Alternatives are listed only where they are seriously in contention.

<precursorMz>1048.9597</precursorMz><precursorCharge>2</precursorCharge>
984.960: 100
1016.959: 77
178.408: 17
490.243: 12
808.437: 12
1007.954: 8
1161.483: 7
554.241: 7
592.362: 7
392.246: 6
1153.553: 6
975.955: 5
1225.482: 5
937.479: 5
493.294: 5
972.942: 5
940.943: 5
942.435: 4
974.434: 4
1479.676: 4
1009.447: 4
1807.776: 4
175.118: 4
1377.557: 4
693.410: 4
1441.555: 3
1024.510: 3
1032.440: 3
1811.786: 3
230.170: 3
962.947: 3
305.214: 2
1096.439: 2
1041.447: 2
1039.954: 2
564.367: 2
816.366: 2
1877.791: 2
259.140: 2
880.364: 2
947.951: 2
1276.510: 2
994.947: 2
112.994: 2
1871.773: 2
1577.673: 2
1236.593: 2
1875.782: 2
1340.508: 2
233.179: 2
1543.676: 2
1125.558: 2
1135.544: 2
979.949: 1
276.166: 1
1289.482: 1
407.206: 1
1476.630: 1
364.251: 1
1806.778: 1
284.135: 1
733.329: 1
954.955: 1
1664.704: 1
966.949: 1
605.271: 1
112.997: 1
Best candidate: [TMTpro]-STVTDESEM[Oxidation]QDM[Oxidation]MTR (confidence 0.90); alternatively [TMTpro]-STVTDESEM[Oxidation]QDMM[Oxidation]TR (confidence 0.05)
These differ only in where the modification sits.
Formula: C75[13C]7H138N20[15N]2O35S3; Explained intensity: 47%; Taxon: Homo sapiens; Neutral mass: 2095.905 Da; Stretches of unproven order: M9-D11
Peaks accounted for for the leading candidate: 1016.959 = p-CH4SO++ | 490.243 = y4-CH4SO | 808.437 = b5 | 554.241 = y4 | 592.362 = b3 | 392.246 = b1 | 1153.553 = b8 | 1225.482 = y10-CH4SO | 937.479 = b6 | 493.294 = b2 | 1479.676 = b11-CH4SO | 175.118 = y1 | 693.410 = b4 | 1441.555 = y12-CH4SO | 1024.510 = b7 | 305.214 = intact tag | 1096.439 = y9-CH4SO | 1039.954 = p-H2O++ | 564.367 = a3 | 259.140 = y2-NH3 | 880.364 = y7-CH4SO | 1236.593 = b9-CH4SO | 1340.508 = y11-CH4SO | 1543.676 = b11 | 1125.558 = a8 | 1135.544 = b8-H2O | 276.166 = y2 | 1289.482 = y10 | 407.206 = y3 | 364.251 = a1 | 733.329 = y6-CH4SO | 605.271 = y5-CH4SO

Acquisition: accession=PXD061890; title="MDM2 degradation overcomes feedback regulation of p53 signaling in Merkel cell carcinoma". The specimen is from Homo sapiens. For digestion, trypsin was used. Peptides were fragmented with HCD and the spectra were recorded on Orbitrap Fusion Lumos.